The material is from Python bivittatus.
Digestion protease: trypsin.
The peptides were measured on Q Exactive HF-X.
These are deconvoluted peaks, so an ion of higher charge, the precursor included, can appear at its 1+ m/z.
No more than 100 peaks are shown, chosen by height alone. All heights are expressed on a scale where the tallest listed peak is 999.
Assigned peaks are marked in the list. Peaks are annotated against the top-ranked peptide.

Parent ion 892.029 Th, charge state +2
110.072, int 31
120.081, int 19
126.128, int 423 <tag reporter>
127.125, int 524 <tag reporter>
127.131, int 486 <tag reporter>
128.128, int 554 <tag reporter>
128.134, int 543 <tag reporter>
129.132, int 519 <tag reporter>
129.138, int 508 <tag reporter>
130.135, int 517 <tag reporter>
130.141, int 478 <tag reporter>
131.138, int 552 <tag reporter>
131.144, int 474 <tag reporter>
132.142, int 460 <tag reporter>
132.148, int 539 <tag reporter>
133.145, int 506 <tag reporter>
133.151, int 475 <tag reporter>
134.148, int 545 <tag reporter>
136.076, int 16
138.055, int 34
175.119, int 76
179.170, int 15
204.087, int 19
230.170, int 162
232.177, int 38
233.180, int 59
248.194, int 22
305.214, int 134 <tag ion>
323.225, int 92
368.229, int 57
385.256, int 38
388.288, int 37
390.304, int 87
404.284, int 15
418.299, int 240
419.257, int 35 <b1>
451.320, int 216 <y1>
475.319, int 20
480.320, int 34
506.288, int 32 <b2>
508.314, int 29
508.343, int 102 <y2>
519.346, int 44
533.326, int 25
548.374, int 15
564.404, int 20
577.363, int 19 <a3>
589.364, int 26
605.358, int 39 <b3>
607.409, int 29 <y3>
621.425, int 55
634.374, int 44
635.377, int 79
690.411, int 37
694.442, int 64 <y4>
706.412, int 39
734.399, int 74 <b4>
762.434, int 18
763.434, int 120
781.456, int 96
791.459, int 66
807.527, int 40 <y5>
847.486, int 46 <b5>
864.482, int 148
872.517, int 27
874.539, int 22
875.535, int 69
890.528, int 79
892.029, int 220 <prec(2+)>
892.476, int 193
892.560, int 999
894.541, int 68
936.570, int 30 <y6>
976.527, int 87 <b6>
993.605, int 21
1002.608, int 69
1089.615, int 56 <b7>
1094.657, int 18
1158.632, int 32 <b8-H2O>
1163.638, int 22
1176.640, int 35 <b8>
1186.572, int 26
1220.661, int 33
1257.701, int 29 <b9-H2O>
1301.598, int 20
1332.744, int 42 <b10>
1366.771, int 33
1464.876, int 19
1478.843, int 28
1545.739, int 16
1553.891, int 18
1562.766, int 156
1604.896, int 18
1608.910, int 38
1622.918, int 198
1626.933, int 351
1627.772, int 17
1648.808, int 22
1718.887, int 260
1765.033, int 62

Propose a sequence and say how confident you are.
[TMTpro]-NSVELELSVGK[TMTpro], almost certain